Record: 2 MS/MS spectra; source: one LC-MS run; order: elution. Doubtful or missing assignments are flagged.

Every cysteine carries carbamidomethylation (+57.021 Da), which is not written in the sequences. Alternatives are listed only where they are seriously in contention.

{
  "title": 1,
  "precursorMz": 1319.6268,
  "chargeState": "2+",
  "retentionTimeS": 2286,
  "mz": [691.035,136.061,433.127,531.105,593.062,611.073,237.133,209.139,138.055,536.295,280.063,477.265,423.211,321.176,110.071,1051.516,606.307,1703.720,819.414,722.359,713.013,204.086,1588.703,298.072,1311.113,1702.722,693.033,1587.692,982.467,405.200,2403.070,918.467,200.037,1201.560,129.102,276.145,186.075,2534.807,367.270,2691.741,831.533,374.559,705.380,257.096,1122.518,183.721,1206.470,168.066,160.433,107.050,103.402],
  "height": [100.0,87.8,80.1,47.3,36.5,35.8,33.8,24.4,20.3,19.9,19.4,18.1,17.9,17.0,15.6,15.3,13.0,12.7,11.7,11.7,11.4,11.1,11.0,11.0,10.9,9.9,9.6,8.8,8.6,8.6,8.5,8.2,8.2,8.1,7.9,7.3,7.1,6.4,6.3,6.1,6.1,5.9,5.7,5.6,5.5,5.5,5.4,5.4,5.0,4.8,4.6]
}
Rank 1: HVWLGETIN[Deamidated]GGSQFEYNVEGVSSK
Est. probability: 95%
Other candidates: none close
Order not shown by the fragments: H1-V2, G5-E6, T7-N9, G10-E15, G20-V21, S22-K24
Peak assignments:
* 321.176 = y3
* 477.265 = y5
* 606.307 = y6
* 705.380 = y7
* 819.414 = y8
* 982.467 = y9
* 1201.560 = y22^2
* 237.133 = b2
* 423.211 = b3
* 536.295 = b4
* 722.359 = b6
* 1051.516 = b9
* 129.102 = y1-18
* 405.200 = b3-18
* 918.467 = b8-18
* 209.139 = a2
* 1311.113 = precursor-17^2
* 110.071 = immonium H

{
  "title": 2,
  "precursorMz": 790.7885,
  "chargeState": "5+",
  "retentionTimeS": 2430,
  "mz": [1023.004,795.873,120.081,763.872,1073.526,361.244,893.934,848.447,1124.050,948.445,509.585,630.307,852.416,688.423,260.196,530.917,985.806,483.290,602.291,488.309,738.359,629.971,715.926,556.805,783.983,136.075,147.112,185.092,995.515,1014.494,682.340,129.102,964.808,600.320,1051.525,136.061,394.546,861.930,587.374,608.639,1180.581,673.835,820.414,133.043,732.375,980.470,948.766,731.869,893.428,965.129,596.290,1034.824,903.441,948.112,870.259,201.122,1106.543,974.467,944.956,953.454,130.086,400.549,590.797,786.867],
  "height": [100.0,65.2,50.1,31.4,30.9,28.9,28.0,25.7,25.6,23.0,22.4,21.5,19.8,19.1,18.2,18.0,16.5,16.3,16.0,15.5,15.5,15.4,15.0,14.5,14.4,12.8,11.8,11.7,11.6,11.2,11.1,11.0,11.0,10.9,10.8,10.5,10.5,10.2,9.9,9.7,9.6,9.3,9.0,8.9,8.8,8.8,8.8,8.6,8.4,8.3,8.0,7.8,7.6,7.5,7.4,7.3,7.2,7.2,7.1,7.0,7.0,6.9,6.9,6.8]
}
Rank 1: RRPVIVPMM[Dioxidation]SM[Oxidation]EDLTTPYFRDEELFCTVVELK
Est. probability: 45%
Other candidates: RRPVIVPM[Dioxidation]MSM[Oxidation]EDLTTPYFRDEELFCTVVELK (confidence 40%)
The doubt is over which residue is modified.
Peak assignments (top candidate):
* 147.112 = y1
* 260.196 = y2
* 488.309 = y4
* 587.374 = y5
* 688.423 = y6
* 848.447 = y7
* 995.515 = y8
* 974.467 = y15^2
* 1023.004 = y16^2
* 682.340 = y16^3
* 1073.526 = y17^2
* 1124.050 = y18^2
* 1180.581 = y19^2
* 361.244 = b6^2
* 556.805 = b9^2
* 600.320 = b10^2
* 400.549 = b10^3
* 673.835 = b11^2
* 738.359 = b12^2
* 795.873 = b13^2
* 530.917 = b13^3
* 852.416 = b14^2
* 602.291 = b15^3
* 953.454 = b16^2
* 948.112 = b23^3
* 985.806 = b24^3
* 1034.824 = b25^3
* 129.102 = y1-18
* 130.086 = y1-17
* 1014.494 = y16-17^2
* 786.867 = b13-18^2
* 893.934 = b15-18^2
* 944.956 = b16-17^2
* 201.122 = internal-TV
* 120.081 = immonium F
* 133.043 = immonium C(cam)
* 136.075 = immonium Y
* 948.445 = b23^3+i

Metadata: Protein digestion was performed with trypsin. MS used: Q Exactive.